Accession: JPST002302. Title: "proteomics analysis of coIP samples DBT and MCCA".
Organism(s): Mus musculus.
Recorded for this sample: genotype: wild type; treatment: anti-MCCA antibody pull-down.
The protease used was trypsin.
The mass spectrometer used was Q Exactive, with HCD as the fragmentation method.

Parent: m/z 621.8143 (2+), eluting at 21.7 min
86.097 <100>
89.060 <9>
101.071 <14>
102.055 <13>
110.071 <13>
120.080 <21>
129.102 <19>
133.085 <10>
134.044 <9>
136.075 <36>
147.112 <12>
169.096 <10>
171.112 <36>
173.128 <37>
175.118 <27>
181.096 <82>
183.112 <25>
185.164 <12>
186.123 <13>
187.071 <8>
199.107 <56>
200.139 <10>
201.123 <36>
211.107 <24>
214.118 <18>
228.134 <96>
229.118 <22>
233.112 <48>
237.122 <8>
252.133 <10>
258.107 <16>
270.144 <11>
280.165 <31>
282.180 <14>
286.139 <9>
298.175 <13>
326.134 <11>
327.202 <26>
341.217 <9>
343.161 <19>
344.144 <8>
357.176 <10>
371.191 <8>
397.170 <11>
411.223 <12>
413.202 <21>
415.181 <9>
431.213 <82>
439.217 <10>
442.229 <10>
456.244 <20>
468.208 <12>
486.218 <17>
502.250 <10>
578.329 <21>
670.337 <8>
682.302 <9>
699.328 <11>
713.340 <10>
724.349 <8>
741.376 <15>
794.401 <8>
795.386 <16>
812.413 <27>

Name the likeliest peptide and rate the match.
LNVEVDAAPTVD
Probability correct: 0.99
Not ruled out: -

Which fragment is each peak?
  86.097 imm L/I
  102.055 imm E
  134.044 y1
  200.139 a2
  211.107 b2-NH3
  228.134 b2
  233.112 y2
  252.133 int. APT-H2O
  258.107 int. DAA
  270.144 int. APT
  280.165 int. PTV-H2O
  286.139 int. VDA
  298.175 int. PTV
  326.134 int. EVD-H2O
  327.202 b3
  343.161 int. NVE
  344.144 int. EVD
  357.176 int. VDAA
  413.202 y4-H2O
  415.181 int. EVDA
  431.213 y4
  439.217 b4-NH3
  442.229 int. NVEV
  456.244 b4
  502.250 y5
  670.337 b6
  724.349 b7-NH3
  741.376 b7
  794.401 b8-H2O
  795.386 b8-NH3
  812.413 b8

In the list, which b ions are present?
b2, b3, b4, b6, b7 and b8.

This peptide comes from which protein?
Keratin, type I cuticular Ha1 (Krt31, Q61765), residues 209 to 220 (not unique: other genes encoding it, 3).

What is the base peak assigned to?
m/z: 86.097 | Ion: imm L/I | Description: the immonium ion of leucine or isoleucine